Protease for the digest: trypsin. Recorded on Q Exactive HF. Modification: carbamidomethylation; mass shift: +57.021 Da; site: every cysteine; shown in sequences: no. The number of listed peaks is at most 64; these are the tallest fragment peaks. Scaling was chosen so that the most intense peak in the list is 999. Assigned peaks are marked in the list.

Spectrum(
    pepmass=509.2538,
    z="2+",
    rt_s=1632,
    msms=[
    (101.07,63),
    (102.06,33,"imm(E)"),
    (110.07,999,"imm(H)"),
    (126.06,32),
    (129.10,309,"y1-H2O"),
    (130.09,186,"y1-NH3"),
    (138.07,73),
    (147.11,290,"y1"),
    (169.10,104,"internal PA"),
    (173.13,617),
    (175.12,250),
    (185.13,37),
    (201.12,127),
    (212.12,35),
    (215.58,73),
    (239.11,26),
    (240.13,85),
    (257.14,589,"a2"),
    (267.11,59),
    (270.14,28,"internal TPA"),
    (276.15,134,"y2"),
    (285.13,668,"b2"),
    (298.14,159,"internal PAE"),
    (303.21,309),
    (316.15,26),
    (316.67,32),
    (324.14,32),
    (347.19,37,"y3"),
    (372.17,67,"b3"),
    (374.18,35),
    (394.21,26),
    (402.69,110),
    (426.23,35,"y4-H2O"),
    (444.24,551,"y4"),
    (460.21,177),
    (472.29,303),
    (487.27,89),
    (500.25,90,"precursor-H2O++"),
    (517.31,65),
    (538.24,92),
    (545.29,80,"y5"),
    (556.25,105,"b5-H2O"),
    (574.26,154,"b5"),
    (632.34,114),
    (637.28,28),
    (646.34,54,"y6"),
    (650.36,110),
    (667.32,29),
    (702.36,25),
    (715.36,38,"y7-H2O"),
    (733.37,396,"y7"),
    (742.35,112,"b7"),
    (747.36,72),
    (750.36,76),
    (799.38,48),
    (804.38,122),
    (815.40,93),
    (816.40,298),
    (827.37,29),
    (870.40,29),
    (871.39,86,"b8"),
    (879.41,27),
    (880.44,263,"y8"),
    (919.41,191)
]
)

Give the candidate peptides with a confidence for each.
- HFSTTPAEK: confident, 99%

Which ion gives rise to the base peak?
Ion imm(H) is the peak at m/z 110.07: the immonium ion of histidine.

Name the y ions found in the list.
y1, y2, y3, y4, y5, y6, y7 and y8.

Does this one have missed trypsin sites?
No, none.

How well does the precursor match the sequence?
Error in ppm: +0.3 (calculated m/z 509.2536).